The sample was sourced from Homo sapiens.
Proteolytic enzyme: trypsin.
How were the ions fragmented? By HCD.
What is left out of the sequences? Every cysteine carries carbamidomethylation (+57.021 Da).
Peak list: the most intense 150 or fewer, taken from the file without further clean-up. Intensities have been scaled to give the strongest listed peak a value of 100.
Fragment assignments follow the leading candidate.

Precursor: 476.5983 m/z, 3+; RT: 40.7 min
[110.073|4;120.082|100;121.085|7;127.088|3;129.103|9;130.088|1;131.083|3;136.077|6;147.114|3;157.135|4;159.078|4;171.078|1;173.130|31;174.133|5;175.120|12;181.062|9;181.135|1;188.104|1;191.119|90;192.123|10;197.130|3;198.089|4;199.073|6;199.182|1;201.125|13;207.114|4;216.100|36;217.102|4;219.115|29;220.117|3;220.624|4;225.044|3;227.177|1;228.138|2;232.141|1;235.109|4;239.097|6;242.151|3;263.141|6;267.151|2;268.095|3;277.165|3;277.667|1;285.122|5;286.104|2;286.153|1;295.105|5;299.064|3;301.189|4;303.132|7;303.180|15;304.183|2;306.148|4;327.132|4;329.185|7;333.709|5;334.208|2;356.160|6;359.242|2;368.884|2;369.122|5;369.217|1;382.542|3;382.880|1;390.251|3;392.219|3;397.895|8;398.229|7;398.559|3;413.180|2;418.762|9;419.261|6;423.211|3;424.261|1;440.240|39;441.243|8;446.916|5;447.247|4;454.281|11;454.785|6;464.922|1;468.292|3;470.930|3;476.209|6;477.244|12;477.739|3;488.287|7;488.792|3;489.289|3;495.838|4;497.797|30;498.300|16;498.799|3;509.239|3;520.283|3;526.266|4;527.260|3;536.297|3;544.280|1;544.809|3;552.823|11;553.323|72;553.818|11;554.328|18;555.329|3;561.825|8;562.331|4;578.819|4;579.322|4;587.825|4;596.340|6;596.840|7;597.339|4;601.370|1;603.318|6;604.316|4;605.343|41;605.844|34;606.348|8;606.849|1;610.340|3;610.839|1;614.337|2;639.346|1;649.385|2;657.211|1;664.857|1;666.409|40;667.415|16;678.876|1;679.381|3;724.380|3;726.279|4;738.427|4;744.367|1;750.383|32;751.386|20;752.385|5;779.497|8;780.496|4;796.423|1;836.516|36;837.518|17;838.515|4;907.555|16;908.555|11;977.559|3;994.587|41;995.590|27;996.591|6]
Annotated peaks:
- 175.120: y1 +R
- 303.180: y2 +Q
- 440.240: y3 +H
- 220.624: y3++
- 553.323: y4 +L
- 277.165: y4++
- 666.409: y5 +I
- 333.709: y5++
- 779.497: y6 +L
- 390.251: y6++
- 836.516: y7 +G
- 418.762: y7++
- 907.555: y8 +A
- 454.281: y8++
- 994.587: y9 +S
- 497.797: y9++
- 561.825: y10++ +Q
- 605.343: y11++ +S
- 678.876: y12++ +F
- 219.115: b2 +AF
- 306.148: b3 +S
- 286.153: y2-NH3
- 423.211: y3-NH3
- 536.297: y4-NH3
- 649.385: y5-NH3
- 977.559: y9-NH3
- 552.823: y10-H2O++
- 596.340: y11-H2O++
- 744.367: b8-H2O
- 191.119: a2
- 470.930: precursor-NH3+++
- 131.083: internal-SA-CO
- 159.078: internal-SA
- 188.104: internal-SQ-CO
- 198.089: internal-SQ-H2O
- 199.182: internal-LI-CO
- 207.114: internal-FS-CO
- 216.100: internal-SQ
- 227.177: internal-LI
- 235.109: internal-FS
- 242.151: internal-AGL
- 285.122: internal-SQS-H2O
- 303.132: internal-SQS
- 329.185: internal-SAGL
- 110.073: H immonium
- 120.082: F immonium
- 121.085: F immonium M+1
- 192.123: a2 M+1
- 217.102: internal-SQ M+1
- 220.117: b2 M+1
- 277.667: y4++ M+1
- 304.183: y2 M+1
- 334.208: y5++ M+1
- 419.261: y7++ M+1
- 441.243: y3 M+1
- 454.785: y8++ M+1
- 498.300: y9++ M+1
- 498.799: y9++ M+2
- 554.328: y4 M+1
- 555.329: y4 M+2
- 562.331: y10++ M+1
- 596.840: y11-H2O++ M+1
- 597.339: y11-H2O++ M+2
- 605.844: y11++ M+1
- 606.348: y11++ M+2
- 606.849: y11++ M+3
- 667.415: y5 M+1
- 780.496: y6 M+1
- 837.518: y7 M+1
- 838.515: y7 M+2
- 908.555: y8 M+1
- 995.590: y9 M+1
- 996.591: y9 M+2
Possible peptides:
  AFSQSAGLILHQR	near certain
Molecular formula: C63H102N20O18
Calculated mass: 1426.7681 Da
Mass error: +3.5 ppm
Bonds covered: 12 of 12
Source protein: Zinc finger protein with KRAB and SCAN domains 8 (ZKSCAN8, Q15776)
Protein's organism: Homo sapiens
Precursor neutral mass: 1426.773 Da
Order taken from the database: none